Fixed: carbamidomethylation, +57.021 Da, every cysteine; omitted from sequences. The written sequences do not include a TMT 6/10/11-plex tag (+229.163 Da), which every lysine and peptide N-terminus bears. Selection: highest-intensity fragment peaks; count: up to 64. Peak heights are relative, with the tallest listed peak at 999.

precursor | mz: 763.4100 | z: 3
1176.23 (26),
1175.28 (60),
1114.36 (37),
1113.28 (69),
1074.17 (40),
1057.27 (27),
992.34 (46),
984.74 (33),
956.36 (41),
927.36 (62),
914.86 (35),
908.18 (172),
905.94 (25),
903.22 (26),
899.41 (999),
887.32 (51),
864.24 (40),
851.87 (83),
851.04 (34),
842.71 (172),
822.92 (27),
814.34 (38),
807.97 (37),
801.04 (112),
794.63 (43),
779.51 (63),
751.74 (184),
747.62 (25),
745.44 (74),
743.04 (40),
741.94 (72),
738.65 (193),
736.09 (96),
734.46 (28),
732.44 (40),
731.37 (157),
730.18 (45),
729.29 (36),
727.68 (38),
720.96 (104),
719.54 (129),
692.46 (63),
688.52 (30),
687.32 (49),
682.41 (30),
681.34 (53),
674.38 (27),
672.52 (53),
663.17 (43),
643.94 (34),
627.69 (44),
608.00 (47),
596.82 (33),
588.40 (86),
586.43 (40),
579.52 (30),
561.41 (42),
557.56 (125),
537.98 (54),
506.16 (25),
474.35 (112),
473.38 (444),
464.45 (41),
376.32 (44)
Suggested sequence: QNIDNLM(ox)TPEGVGLTTALR (confidence 0.90)
Mods: oxidation on M7
Calculated mass: 2287.2045 Da
Error: +1.6 ppm
Bond coverage: 6 of 18
Source protein: Protein virilizer homolog (VIRMA, Q69YN4)
Position in protein: 917-935
Organism: Homo sapiens
Peak assignments:
m/z 899.41: a6
m/z 731.37: y7
m/z 557.56: y11(2+)
m/z 720.96: b11-H2O(2+)
m/z 588.40: b8(2+)
m/z 927.36: b6
m/z 1175.28: b8
m/z 681.34: y13(2+)
m/z 887.32: y9
m/z 732.44: y7 iso1
m/z 814.34: b5
m/z 674.38: y6
m/z 1176.23: b8 iso1

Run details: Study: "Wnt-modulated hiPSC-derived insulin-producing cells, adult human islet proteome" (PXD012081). The sample comes from Homo sapiens. Sample conditions: run type: fraction series; material: hiPSC-derived pancreatic endocrine cells and adult pancreatic islets (mixed in TMT pool); extract: basic pH reversed-phase peptide fraction. Digestion enzyme: trypsin. Spectra were recorded on Orbitrap Fusion using CID fragmentation. Expect fragment mass errors of up to 0.5 m/z.